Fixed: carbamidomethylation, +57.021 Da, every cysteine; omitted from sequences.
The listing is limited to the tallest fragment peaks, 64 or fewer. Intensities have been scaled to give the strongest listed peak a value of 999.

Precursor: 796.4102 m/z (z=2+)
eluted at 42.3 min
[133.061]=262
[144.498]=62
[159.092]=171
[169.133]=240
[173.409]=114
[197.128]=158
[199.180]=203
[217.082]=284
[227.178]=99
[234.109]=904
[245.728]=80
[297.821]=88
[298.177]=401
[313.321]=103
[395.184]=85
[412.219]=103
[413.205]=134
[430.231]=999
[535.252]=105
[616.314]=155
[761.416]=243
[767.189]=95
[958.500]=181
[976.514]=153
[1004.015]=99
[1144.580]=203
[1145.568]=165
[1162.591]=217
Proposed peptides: {"LLTGYNVNTWPVTN": "90%"}
PTMs: none
Elemental formula: C73H110N18O22
Error: +1.0 ppm
Share of listed intensity explained: 86%
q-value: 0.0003
Source protein: Periplasmic binding protein domain-containing protein (FEAC_28220, A0A0D8FQN3)
Protein positions: 231-244
Species: Ferrimicrobium acidiphilum
Measured neutral mass: 1590.806 Da
Peptide ends: one end was not made by the enzyme
Stretches of unproven order: T3-V7, N8-T9, P11-V12
Annotated peaks:
133.061: y1
159.092: immonium W
169.133: int(PV-CO)
197.128: int(PV)
199.180: a2
217.082: y2-NH3
227.178: b2
234.109: y2
298.177: int(PVT)
412.219: y4-H2O
413.205: y4-NH3
430.231: y4
616.314: y5
761.416: b7
958.500: b9-H2O
976.514: b9
1144.580: b10-H2O
1145.568: b10-NH3
1162.591: b10

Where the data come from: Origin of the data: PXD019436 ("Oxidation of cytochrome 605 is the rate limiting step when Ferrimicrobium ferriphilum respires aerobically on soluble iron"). The sample was prepared from Ferrimicrobium acidiphilum DSM 19497. Sample conditions: strain: DSM 19497; material: cells. Digestion enzyme: trypsin. The fragmentation method was HCD, and the measurements were made on Orbitrap Fusion.